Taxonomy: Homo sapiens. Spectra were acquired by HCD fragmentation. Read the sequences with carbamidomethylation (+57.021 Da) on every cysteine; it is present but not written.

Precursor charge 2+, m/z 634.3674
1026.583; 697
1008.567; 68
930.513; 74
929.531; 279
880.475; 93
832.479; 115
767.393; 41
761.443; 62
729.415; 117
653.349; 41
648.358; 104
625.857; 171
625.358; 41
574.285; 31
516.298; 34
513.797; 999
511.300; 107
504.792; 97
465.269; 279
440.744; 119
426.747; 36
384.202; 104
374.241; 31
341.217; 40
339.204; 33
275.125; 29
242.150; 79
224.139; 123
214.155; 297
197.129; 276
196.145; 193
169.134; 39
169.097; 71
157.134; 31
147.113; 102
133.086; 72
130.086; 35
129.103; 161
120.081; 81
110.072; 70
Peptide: QLPPALHHNLK
P(correct): 99%
Mods: none
Calculated mass: 1266.7197 Da
Precursor error: +0.4 ppm
Explained intensity: 72%
Protein match: Serine/threonine-protein kinase Nek10 (NEK10, Q6ZWH5)
Measured neutral mass: 1266.720 Da
Stretches of unproven order: Q1-L2, N9-L10
Peak identities: y9^2 at 513.797, y9 at 1026.583, a2 at 214.155, y8^2 at 465.269, y8 at 929.531, parent-17^2 at 625.857, y1-18 at 129.103, b2-18 at 224.139, y7 at 832.479, y4 at 511.300, y5 at 648.358, y1 at 147.113, b2 at 242.150, internal PA at 169.097, imm H at 110.072, y6 at 761.443, internal PPALHH at 653.349, parent-18^2 at 625.358, y1-17 at 130.086, b3 at 339.204, y3 at 374.241, internal HH at 275.125